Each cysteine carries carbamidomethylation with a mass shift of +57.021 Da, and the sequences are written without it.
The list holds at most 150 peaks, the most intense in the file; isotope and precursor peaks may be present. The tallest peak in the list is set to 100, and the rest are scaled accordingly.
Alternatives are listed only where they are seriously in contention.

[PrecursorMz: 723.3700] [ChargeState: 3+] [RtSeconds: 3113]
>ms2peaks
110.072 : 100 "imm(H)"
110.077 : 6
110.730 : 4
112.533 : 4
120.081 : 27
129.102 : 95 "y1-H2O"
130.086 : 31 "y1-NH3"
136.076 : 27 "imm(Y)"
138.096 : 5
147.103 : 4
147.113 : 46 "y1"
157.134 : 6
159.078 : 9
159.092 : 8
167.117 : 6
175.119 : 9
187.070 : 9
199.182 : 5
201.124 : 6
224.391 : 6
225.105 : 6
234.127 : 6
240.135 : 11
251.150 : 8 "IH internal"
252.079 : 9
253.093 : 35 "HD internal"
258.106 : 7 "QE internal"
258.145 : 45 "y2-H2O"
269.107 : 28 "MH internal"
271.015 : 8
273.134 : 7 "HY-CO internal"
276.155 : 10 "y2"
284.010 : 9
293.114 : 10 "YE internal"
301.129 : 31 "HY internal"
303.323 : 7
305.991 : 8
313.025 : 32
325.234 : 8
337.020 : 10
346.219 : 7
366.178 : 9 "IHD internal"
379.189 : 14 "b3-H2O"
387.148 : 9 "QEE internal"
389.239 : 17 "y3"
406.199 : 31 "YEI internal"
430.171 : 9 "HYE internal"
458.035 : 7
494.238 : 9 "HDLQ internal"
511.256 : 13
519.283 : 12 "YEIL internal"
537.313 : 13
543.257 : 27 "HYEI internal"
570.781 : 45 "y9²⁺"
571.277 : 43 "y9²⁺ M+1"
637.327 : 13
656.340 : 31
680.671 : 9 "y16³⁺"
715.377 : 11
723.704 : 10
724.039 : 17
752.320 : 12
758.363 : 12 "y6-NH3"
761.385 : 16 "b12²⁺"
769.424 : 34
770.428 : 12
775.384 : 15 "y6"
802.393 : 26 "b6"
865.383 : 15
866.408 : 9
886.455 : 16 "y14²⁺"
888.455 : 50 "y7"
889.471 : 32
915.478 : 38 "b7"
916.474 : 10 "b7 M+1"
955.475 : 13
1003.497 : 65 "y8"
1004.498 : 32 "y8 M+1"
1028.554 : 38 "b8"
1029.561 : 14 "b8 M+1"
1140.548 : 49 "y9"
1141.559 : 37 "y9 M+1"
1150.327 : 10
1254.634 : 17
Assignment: KMHYEILIHDLQEEIEK - 0.99
PTMs: none
Elemental formula: C97H154N24O30S
Matched intensity: 69%
Bond coverage: 12 of 16
Species: Homo sapiens
Measured neutral mass: 2167.088 Da
Order not fixed by the main ion series: M2-H3, Y4-I6

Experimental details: Sample from Homo sapiens. Ions fragmented via HCD.